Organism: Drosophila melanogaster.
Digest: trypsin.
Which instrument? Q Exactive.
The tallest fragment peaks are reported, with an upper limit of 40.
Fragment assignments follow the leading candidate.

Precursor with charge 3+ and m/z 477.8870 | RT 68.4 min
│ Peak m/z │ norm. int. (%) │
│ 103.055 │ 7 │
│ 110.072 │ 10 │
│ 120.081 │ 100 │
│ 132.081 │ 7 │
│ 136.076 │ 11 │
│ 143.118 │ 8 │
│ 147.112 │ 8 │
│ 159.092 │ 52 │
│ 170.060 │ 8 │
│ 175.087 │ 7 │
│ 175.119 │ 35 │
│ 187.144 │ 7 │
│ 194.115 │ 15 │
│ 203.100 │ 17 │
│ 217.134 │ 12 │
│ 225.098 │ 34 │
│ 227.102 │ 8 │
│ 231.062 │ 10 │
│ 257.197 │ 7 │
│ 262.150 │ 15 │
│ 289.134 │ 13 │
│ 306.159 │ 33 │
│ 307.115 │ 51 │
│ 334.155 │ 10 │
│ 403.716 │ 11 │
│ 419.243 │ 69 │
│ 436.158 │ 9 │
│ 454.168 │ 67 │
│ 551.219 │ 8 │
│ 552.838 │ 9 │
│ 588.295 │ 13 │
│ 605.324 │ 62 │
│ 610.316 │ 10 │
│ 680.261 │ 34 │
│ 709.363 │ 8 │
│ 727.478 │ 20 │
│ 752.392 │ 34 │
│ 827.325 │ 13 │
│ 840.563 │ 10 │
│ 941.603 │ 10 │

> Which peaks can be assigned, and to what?
imm. F	120.081
y3	419.243
b4	454.168
y4	605.324
imm. W	159.092
y1	175.119
b2	225.098
y5	752.392
b6	680.261
y2	306.159
y4-NH3	588.295
y2-NH3	289.134
b7	827.325
int. FW	334.155
imm. H	110.072
b4-H2O	436.158
b5	551.219
int. PE	227.102

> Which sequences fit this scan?
SHNDPEFWIMR (99%)

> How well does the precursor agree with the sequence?
Against the calculated m/z of 477.8873, the error is -0.7 ppm.